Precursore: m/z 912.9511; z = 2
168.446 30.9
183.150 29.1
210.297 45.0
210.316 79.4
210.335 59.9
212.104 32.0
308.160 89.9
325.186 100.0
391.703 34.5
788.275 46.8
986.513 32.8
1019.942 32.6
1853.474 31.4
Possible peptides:
1. NPLFDAVFSM[Oxidation]QNANIK (60%)
Explained peaks: 212.104 is b2+, 325.186 is b3+, 308.160 is b3-NH3+

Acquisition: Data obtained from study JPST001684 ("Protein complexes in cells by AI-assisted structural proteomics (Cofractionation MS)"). The biological source of the sample is Bacillus subtilis subsp. subtilis str. 168. Experimental condition: strain: 168. The peptides come from proteins digested with trypsin. The mass spectrometer was Q Exactive.